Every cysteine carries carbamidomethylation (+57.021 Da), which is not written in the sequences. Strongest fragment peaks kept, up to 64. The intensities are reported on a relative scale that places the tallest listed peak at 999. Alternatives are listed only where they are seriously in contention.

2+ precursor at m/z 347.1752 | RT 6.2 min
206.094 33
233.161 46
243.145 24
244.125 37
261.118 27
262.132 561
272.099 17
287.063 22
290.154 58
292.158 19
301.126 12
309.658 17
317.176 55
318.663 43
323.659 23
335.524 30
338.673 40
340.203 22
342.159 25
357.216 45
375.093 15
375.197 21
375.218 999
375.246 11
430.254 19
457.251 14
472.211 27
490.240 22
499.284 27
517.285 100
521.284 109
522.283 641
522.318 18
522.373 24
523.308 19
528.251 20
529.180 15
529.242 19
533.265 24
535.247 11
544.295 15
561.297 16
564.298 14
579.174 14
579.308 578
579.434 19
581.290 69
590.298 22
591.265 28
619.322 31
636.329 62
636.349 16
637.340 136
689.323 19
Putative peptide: GGGFIDK (more likely than not)
Measured neutral mass: 692.336 Da
Matched peaks:
206.094 33 none
233.161 46 none
243.145 24 none
244.125 37 y2-H2O
261.118 27 none
262.132 561 none
272.099 17 none
287.063 22 none
290.154 58 none
292.158 19 none
301.126 12 b4-H2O
309.658 17 none
317.176 55 none
318.663 43 none
323.659 23 none
335.524 30 none
338.673 40 p-NH3++
340.203 22 none
342.159 25 none
357.216 45 y3-H2O
375.093 15 none
375.197 21 none
375.218 999 y3
375.246 11 none
430.254 19 none
457.251 14 none
472.211 27 none
490.240 22 none
499.284 27 none
517.285 100 none
521.284 109 none
522.283 641 y4
522.318 18 none
522.373 24 none
523.308 19 none
528.251 20 none
529.180 15 none
529.242 19 b6-H2O
533.265 24 none
535.247 11 none
544.295 15 none
561.297 16 y5-H2O
564.298 14 none
579.174 14 none
579.308 578 y5
579.434 19 none
581.290 69 none
590.298 22 none
591.265 28 none
619.322 31 none
636.329 62 y6
636.349 16 none
637.340 136 none
689.323 19 none

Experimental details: Peptides were generated by digestion with trypsin.